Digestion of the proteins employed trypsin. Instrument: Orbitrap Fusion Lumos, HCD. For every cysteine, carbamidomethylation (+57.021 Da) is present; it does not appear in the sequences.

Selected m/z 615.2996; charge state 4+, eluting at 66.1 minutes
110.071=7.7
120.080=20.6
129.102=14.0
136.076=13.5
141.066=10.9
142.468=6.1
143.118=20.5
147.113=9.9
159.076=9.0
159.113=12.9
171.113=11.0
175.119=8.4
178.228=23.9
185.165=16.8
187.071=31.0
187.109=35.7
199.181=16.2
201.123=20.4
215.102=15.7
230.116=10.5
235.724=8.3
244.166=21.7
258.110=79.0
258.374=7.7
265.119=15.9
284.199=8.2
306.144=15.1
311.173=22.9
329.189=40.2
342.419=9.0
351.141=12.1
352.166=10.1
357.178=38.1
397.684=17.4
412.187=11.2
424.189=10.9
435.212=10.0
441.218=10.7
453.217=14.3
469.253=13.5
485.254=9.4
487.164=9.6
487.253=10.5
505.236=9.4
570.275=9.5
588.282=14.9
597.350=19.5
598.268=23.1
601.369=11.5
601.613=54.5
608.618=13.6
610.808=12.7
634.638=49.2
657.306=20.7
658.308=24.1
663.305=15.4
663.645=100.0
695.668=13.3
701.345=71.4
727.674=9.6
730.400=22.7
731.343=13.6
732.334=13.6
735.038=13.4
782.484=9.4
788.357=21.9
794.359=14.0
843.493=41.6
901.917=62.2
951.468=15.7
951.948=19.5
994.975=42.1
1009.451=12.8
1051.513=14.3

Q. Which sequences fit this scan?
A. ADAVISVGGINHDVTSGAHGDYFR
Probability: 0.99

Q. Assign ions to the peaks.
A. y19^3 (663.645); b3 (258.110); y20^3 (701.345); y17^2 (901.917); y17^3 (601.613); y18^3 (634.638); y19^2 (994.975); b4 (357.178); internal SV (187.109); b2 (187.071); y14^2 (788.357); y5 (657.306); imm. F (120.080); internal AV-28 (143.118); internal IS (201.123); y6^2 (397.684); y18^2 (951.468); internal DV (215.102); y20^2 (1051.513); y6 (794.359); y13^2 (731.343); imm. Y (136.076); internal SV-28 (159.113); y9 (1009.451); prec-18^4 (610.808); internal AV (171.113); y7-18^2 (424.189); a3 (230.116); internal HDV (352.166); y9^2 (505.236); y3 (485.254); a2 (159.076); y1 (175.119); internal AVI (284.199); imm. H (110.071)

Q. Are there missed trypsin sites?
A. No site was missed.

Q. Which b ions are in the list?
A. b2, b3 and b4.